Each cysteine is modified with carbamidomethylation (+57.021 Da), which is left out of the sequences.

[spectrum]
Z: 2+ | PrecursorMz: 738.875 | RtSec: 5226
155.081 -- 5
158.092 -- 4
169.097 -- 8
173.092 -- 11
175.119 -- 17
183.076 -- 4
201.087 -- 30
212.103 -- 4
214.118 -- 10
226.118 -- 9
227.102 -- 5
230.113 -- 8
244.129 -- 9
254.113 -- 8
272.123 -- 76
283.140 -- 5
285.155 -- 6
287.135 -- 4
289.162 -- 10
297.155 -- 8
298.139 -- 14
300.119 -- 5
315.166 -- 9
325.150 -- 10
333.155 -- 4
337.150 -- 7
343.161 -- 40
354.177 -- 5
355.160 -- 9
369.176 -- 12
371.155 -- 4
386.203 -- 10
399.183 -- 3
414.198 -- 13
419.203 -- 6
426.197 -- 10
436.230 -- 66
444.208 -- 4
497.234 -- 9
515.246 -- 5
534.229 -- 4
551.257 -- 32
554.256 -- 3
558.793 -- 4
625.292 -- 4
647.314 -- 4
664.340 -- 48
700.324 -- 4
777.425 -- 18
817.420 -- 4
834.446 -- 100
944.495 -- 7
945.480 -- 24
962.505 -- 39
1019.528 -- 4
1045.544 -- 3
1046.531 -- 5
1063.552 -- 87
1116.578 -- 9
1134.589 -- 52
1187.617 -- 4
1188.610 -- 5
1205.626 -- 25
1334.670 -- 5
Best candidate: AAEAATQGILDFNR (secure)
Modified residues: none
Chemical formula: C63H101N19O22
Monoisotopic mass: 1475.7369 Da
Explained intensity: 86%
Protein: Isocitrate dehydrogenase [NADP] (icd, Q5LKR6)
Residues: 631-644
Species: Ruegeria pomeroyi
Residues the ladder does not order: none
Explained peaks: y_7 at 834.45, y_9 at 1063.55, b_3 at 272.12, y_3 at 436.23, y_10 at 1134.59, y_5 at 664.34, b_4 at 343.16, y_8 at 962.51, y_4 at 551.26, internal-AE at 201.09, y_11 at 1205.63, y_8-NH3 at 945.48, y_6 at 777.43, y_1 at 175.12, b_5 at 414.20, internal-AT at 173.09, y_2 at 289.16, b_4-H2O at 325.15, a_5 at 386.20, b_6-H2O at 497.23, a_4 at 315.17, y_10-H2O at 1116.58, a_3 at 244.13, b_3-H2O at 254.11, internal-TQ at 230.11, y_8-H2O at 944.50, y_3-NH3 at 419.20, internal-AT-H2O at 155.08, b_6 at 515.25, y_9-NH3 at 1046.53, y_12 at 1334.67, internal-TQ-H2O at 212.10, internal-AE-H2O at 183.08, y_11-H2O at 1187.62, y_7-NH3 at 817.42, b_8 at 700.32, y_1-NH3 at 158.09, y_4-NH3 at 534.23, internal-TQG at 287.14, y_10-H2O(2+) at 558.79, b_7-H2O at 625.29, y_5-NH3 at 647.31, y_9-H2O at 1045.54

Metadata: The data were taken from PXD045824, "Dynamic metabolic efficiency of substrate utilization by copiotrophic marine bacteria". Species listed for the study: Alteromonas macleodii and Ruegeria pomeroyi DSS-3. Sample conditions: strain: DSS-3; material: cells; medium: glucose + acetate. Cleavage enzyme: trypsin. Note that the instrument was Orbitrap Fusion.